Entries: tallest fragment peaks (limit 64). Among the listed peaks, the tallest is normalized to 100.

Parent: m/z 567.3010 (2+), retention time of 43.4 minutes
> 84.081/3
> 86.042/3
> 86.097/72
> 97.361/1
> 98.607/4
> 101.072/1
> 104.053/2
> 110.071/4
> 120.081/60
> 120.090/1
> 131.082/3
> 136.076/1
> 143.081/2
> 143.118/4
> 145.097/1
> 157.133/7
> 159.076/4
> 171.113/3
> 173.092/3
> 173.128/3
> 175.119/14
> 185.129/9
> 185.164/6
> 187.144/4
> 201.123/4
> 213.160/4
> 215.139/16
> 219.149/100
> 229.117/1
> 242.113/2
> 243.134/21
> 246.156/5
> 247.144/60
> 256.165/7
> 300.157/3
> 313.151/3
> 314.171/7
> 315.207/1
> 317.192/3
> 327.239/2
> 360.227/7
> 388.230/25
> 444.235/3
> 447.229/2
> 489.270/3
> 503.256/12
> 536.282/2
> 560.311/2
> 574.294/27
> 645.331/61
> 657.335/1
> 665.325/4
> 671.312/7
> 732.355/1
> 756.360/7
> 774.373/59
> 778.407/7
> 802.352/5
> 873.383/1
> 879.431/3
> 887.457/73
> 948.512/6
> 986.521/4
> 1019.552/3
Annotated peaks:
175.119	y1 +R
246.156	y2 +A
317.192	y3 +A
388.230	y4 +A
503.256	y5 +D
574.294	y6 +A
645.331	y7 +A
774.373	y8 +E
887.457	y9 +I
444.235	y9++
986.521	y10 +V
247.144	b2 +FV
360.227	b3 +I
489.270	b4 +E
560.311	b5 +A
756.360	y8-H2O
219.149	a2
143.081	int AA
185.164	int VI-CO
213.160	int VI
215.139	int IE-CO
243.134	int IE
314.171	int IEA
86.097	imm. L/I
120.081	imm. F
Best hit: FVIEAADAAAR
Est. probability: 0.99
Competing matches: none in contention
Mods: none | Formula: C50H80N14O16 | Calculated monoisotopic mass: 1132.5877 Da | Explained intensity: 83% | Protein match: Iron-sulfur cluster carrier protein (Pden_0581, A1AZJ9) | Residues: 41-51 | Protein's organism: Paracoccus denitrificans | Observed mass: 1132.587 Da

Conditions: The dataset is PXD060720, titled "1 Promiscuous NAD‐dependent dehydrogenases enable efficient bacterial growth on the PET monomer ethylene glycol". Organism of origin: Paracoccus denitrificans SD1. Experimental condition: material: cells. Proteolysis: trypsin. Tandem mass spectra were obtained on Orbitrap Exploris 480 by means of HCD fragmentation.